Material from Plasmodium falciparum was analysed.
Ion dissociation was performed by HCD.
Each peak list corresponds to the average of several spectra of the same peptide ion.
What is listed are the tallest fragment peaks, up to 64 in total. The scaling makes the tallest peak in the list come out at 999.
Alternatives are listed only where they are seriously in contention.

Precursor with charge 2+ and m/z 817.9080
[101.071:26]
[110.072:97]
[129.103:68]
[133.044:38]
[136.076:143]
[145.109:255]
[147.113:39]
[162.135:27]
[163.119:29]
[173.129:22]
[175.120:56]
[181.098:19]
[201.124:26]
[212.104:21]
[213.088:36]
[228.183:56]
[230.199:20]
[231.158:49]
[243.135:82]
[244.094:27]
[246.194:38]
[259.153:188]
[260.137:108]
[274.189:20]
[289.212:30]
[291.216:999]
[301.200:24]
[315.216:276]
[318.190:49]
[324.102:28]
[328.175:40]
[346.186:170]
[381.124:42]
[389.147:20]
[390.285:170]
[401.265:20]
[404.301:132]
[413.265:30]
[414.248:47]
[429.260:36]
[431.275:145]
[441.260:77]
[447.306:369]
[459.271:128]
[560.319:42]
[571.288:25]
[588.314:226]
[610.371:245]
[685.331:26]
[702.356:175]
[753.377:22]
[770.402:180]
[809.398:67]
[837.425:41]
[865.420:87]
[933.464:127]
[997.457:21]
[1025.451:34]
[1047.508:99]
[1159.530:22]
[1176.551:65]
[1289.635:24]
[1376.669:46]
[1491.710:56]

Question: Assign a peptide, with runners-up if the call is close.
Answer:
1. (itraq4)-NSLENYC(cam)YGVK(itraq4) [0.99]

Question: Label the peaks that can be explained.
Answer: 133.044 [Imm-C(cam)] | 136.076 [Imm-Y] | 145.109 [cleaved tag] | 173.129 [internal-SL-CO] | 201.124 [internal-SL] | 231.158 [a1] | 243.135 [internal-LE] | 244.094 [internal-EN] | 259.153 [b1] | 274.189 [y1-NH3] | 291.216 [y1] | 318.190 [a2] | 324.102 [internal-YC(cam)] | 328.175 [b2-H2O] | 346.186 [b2] | 381.124 [internal-C(cam)YG] | 390.285 [y2] | 431.275 [a3] | 441.260 [b3-H2O] | 447.306 [y3] | 459.271 [b3] | 560.319 [a4] | 571.288 [b4-NH3] | 588.314 [b4] | 610.371 [y4] | 685.331 [b5-NH3] | 702.356 [b5] | 753.377 [y5-NH3] | 770.402 [y5] | 809.398 [precursor-NH3++] | 837.425 [a6] | 865.420 [b6] | 933.464 [y6] | 997.457 [a7] | 1025.451 [b7] | 1047.508 [y7] | 1159.530 [y8-NH3] | 1176.551 [y8] | 1289.635 [y9] | 1376.669 [y10]

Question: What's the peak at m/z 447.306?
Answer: The peak at m/z 447.306 is the ion y3, which here means the last 3 residues (GVK), charge 1+.

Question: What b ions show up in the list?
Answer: b1, b2, b3, b4, b5, b6 and b7.

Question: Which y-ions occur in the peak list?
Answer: y1, y2, y3, y4, y5, y6, y7, y8, y9 and y10.